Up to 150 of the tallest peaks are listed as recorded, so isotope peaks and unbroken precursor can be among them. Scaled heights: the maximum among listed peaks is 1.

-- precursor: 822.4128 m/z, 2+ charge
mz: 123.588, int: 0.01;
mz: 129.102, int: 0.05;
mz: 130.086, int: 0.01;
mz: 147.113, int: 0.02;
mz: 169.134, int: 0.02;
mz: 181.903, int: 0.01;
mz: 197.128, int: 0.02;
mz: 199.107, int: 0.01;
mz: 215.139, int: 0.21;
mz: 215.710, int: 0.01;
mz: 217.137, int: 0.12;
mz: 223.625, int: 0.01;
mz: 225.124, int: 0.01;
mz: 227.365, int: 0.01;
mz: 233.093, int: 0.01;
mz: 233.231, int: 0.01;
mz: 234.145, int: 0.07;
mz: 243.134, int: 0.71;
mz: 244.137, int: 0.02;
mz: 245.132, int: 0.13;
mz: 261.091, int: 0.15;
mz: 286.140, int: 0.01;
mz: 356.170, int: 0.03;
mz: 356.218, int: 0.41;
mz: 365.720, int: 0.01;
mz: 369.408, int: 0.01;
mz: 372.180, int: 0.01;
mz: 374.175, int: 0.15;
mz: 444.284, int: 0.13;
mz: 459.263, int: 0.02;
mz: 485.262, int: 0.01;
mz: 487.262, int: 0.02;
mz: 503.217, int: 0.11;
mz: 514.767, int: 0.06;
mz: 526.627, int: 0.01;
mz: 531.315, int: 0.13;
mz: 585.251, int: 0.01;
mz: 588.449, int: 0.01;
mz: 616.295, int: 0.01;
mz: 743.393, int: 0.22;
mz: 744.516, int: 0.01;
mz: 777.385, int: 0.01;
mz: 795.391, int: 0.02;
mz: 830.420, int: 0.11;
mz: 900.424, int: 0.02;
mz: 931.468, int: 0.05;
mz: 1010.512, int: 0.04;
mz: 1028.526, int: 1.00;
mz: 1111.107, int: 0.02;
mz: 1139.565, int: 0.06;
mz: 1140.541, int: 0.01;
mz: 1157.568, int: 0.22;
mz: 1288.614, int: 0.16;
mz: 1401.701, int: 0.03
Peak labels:
y1-18	129.102
y1-17	130.086
y1	147.113
internal-PT	199.107
a2	215.139
internal-LM-28	217.137
b2-18	225.124
internal-ME-28	233.093
y2	234.145
b2	243.134
b2+i	244.137
internal-LM	245.132
internal-ME	261.091
internal-PTS	286.140
b3	356.218
internal-ELM	374.175
y4	444.284
a4	459.263
b4	487.262
internal-ELME	503.217
y10^2	514.767
y5	531.315
internal-PTSPDS	585.251
b5	616.295
y7	743.393
y8	830.420
y9	931.468
y10-18	1010.512
y10	1028.526
y11-18	1139.565
y11-17	1140.541
y11	1157.568
y12	1288.614
y13	1401.701
Best candidate: IELMEPTSPDSPISK
Confidence: very strong, 99%
Calculated monoisotopic mass: 1642.8124 Da; Mass error: -0.8 ppm; Backbone bonds with an ion: 11 of 14; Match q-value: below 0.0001; From protein: Methylmalonyl-CoA epimerase (NVIE_028610, A0A060HPR9); Residues: 51-65

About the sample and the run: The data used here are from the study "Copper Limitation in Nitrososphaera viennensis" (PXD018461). The analysed material came from Nitrososphaera viennensis EN76. Recorded for this sample: strain: EN76; material: cells; treatment: copper limitation (TETA chelator); time: 13 days; extract: TRIzol protein extract. Proteins were subjected to digestion with trypsin. Mass spectrometer: Q Exactive Plus. Fragment m/z values are singly charged equivalents where a charge could be assigned, and as recorded otherwise.